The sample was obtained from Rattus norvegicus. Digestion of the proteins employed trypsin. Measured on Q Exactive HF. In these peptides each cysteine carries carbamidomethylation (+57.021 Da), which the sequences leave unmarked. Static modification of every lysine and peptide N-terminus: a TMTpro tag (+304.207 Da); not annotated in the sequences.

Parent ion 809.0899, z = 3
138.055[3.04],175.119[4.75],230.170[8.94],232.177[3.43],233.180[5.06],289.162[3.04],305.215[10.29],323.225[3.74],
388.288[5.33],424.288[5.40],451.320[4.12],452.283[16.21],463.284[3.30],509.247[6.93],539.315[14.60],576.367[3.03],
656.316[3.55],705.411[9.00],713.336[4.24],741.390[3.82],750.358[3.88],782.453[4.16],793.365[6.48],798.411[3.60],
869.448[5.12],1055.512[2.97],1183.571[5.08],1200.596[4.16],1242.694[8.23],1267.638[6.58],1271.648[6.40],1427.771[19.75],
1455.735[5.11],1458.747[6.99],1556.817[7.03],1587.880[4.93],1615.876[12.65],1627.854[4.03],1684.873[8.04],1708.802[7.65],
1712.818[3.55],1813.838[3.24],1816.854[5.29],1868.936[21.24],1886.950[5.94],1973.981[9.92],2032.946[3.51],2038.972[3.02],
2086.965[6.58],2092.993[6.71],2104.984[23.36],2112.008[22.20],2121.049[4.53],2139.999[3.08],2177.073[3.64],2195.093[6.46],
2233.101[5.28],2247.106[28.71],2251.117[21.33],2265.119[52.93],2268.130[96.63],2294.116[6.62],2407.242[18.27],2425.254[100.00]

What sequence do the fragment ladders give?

Neutral precursor mass: 2424.248 Da, from m/z 809.0899 at charge 3+.

Take water plus a proton (19.018) as the start and read the y series from the C-terminus:
y1 175.119: +156.101 = R
y(n) 289.162: +114.043 = perhaps N, or G + G
y(n) 509.247: +220.085 = a gap that may be G + Y (this step gives no order)
y(n) 656.316: +147.069 = F
y(n) 713.336: +57.020 = G
y(n) 1242.694: +529.358 = a gap that may be K(+304.21) + P (this step gives no order)
y(n) 1427.771: +185.077 = a gap that may be A + N, or G + Q (this step gives no order)
y(n) 1556.817: +129.046 = E
y(n) 1627.854: +71.037 = A
y(n) 1684.873: +57.019 = G
y(n) 1886.950: +202.077 = a gap that may be A + M, or D + S, or T + T (this step gives no order)
y(n) 1973.981: +87.031 = S
Going from the last y ion to the whole peptide (MH+): 451.27 = F with the terminal +304.21

From a start of one proton (1.007), the b ions read from the N-terminal end:
b1 452.283: +451.276 = F with the terminal +304.21
b2 539.315: +87.032 = S
b(n) 741.390: +202.075 = a gap that may be A + M, or D + S (this step gives no order)
b(n) 798.411: +57.021 = G
b(n) 869.448: +71.037 = A
b(n) 1055.512: +186.064 = a gap that may be W, or A + D, or E + G (this step gives no order)
b(n) 1183.571: +128.059 = Q
b(n) 1615.876: +432.305 = K(+304.21)

Given the precursor mass, the b ion at 1055.512 and the y ion at 1427.771 break bonds that are 57.02 apart: G
Given the precursor mass, the b ion at 1615.876 and the y ion at 713.336 break bonds that are 97.05 apart: P

That gives FS[202.075 Da]GAEGQKPGF[220.085 Da][114.043 Da]R; these steps do not settle the rest.

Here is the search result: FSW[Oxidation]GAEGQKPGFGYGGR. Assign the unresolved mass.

202.075 Da is W[Oxidation], whose residues add up to 202.074.
220.085 Da is GY, whose residues add up to 220.085.
114.043 Da is GG, whose residues add up to 114.043.
Whole peptide: calculated 2424.247 Da, measured 2424.248.

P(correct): 90%
Peaks accounted for:
y1 175.119
y3 289.162
intact tag 305.215
a1 424.288
b1 452.283
y5 509.247
b2 539.315
y6 656.316
y7 713.336
b3 741.390
y8-NH3 793.365
b4 798.411
b5 869.448
b7 1055.512
b8 1183.571
y9 1242.694
y11 1427.771
y12 1556.817
a9 1587.880
b9 1615.876
y13 1627.854
y14 1684.873
y15-H2O 1868.936
y15 1886.950
y16 1973.981
parent 2425.254